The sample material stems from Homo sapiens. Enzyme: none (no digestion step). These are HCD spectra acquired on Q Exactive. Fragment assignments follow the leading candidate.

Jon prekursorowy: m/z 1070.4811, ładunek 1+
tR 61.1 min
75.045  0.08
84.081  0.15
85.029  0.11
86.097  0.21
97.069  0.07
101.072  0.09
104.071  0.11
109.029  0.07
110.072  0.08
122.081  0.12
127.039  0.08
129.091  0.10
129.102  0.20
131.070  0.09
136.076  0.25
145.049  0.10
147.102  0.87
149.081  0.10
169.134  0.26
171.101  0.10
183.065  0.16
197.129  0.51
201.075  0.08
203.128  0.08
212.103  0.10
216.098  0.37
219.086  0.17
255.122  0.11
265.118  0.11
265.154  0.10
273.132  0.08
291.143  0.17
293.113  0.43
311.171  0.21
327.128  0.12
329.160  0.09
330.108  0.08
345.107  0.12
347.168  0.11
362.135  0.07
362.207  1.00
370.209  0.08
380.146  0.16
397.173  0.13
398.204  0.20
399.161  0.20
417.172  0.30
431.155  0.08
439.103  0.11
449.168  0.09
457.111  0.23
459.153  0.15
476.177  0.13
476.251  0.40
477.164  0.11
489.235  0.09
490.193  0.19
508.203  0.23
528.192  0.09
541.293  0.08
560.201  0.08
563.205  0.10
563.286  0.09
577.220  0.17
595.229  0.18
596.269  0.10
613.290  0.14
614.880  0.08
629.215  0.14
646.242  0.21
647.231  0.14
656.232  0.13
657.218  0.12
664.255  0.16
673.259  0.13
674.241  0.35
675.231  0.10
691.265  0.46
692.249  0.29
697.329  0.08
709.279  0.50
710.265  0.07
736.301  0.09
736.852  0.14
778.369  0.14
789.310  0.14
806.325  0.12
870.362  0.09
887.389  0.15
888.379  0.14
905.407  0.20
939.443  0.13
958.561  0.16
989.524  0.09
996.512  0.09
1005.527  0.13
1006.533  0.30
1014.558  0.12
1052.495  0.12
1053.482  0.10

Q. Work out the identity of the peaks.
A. [(265.154, "y2"), (362.207, "y3"), (476.251, "y4"), (563.286, "y5"), (778.369, "y7"), (293.113, "b2"), (380.146, "b3"), (508.203, "b4"), (595.229, "b5"), (709.279, "b6"), (806.325, "b7"), (905.407, "b8"), (490.193, "b4-H2O"), (577.220, "b5-H2O"), (691.265, "b6-H2O"), (692.249, "b6-NH3"), (789.310, "b7-NH3"), (887.389, "b8-H2O"), (888.379, "b8-NH3"), (265.118, "a2"), (311.171, "int. NPV"), (398.204, "int. SNPV"), (417.172, "int. SQSN"), (101.072, "immonium Q"), (136.076, "immonium Y")]

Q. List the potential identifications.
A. YESQSNPVF
Posterior probability: 0.99
Next best: none found

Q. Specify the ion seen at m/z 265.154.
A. Ion y2 is the peak at m/z 265.154: the last 2 residues (VF), charge 1+.

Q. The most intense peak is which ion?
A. m/z 362.207 is assigned as y3, that is, the last 3 residues (PVF), charge 1+.